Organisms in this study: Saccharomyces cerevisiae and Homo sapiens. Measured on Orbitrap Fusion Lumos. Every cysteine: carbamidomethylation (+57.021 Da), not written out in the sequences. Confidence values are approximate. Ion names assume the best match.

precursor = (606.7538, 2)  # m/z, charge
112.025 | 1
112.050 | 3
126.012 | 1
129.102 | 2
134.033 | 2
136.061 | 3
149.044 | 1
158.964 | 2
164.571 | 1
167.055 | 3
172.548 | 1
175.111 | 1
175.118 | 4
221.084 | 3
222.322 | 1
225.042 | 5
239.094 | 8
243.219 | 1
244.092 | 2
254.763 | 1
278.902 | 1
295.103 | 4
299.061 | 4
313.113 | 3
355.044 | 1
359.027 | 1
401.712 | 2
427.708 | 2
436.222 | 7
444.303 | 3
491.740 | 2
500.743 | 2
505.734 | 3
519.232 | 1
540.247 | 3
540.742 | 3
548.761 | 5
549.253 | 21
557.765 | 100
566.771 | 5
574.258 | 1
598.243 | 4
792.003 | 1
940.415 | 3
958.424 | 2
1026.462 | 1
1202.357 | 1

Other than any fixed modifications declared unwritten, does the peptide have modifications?
Yes, record phosphorylation on S3.

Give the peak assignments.
175.118: y1, 244.092: b2, 313.113: b3-H3PO4, 401.712: y6++, 436.222: y7-H3PO4++, 444.303: y3, 500.743: y8-H3PO4++, 540.742: y8-H2O++, 557.765: parent-H3PO4++, 598.243: parent-NH3++, 940.415: b8-H3PO4

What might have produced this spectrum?
NES(+79.97)NEDIRR [0.99]

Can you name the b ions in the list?
b2.

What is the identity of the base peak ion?
m/z 557.765 represents parent-H3PO4++, namely the whole peptide after loss of phosphoric acid.

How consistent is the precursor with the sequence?
The calculated m/z comes out at 606.7539, for an error of -0.1 ppm.